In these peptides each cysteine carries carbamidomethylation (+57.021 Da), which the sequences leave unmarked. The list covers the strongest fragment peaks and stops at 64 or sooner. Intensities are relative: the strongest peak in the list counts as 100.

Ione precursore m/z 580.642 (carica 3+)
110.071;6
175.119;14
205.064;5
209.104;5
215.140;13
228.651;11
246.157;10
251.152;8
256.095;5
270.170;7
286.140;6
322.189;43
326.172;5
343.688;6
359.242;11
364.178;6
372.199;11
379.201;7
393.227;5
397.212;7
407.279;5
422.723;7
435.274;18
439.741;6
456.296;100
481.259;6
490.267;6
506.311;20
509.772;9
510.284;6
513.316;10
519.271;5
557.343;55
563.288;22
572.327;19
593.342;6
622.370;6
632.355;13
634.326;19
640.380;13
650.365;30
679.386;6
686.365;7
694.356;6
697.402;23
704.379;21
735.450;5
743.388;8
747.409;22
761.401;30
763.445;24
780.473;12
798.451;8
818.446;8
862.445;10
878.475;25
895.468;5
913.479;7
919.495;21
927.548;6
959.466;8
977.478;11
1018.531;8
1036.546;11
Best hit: IAHLASGLDTGM(+15.99)TPIAR - 99%
Mods: oxidation on M12
Protein: Sodium/potassium-transporting ATPase subunit alpha (eat-6, Q27461)
Protein positions: 248-264
Species: Caenorhabditis elegans
Neutral mass: 1738.904 Da
Assignments: imm. H at 110.071 | y(1)+ at 175.119 | internal GM(+15.99) at 205.064 | internal AH at 209.104 | y(4)++ at 228.651 | y(2)+ at 246.157 | internal HL at 251.152 | y(5)-H2O++ at 270.170 | internal GLD at 286.140 | b(3)+ at 322.189 | y(6)-H2O++ at 343.688 | y(3)+ at 359.242 | y(7)-H2O++ at 372.199 | internal AHLA at 393.227 | a(4)+ at 407.279 | y(8)-H2O++ at 422.723 | b(4)+ at 435.274 | b(9)++ at 439.741 | y(4)+ at 456.296 | b(10)-H2O++ at 481.259 | b(10)++ at 490.267 | b(5)+ at 506.311 | b(11)-H2O++ at 509.772 | y(15)+++ at 519.271 | y(5)+ at 557.343 | b(6)+ at 593.342 | a(7)+ at 622.370 | b(7)-H2O+ at 632.355 | y(6)-CH4SO+ at 640.380 | b(7)+ at 650.365 | y(6)-H2O+ at 686.365 | y(7)-CH4SO+ at 697.402 | y(6)+ at 704.379 | a(8)+ at 735.450 | y(7)-H2O+ at 743.388 | y(7)+ at 761.401 | b(8)+ at 763.445 | y(8)-CH4SO+ at 798.451 | y(8)+ at 862.445 | b(9)+ at 878.475 | y(9)-CH4SO+ at 913.479 | y(9)-H2O+ at 959.466 | y(9)+ at 977.478 | b(11)-H2O+ at 1018.531 | b(11)+ at 1036.546

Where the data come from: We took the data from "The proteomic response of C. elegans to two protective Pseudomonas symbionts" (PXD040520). Source species: Caenorhabditis elegans. Recorded for this sample: material: whole body; genotype: wild type; treatment: Escherichia coli OP50 (control); time: 12 h post L4 (young adult); medium: peptone-free medium plates. Digest: trypsin. Acquisition details: instrument Orbitrap Fusion Lumos, fragmentation HCD.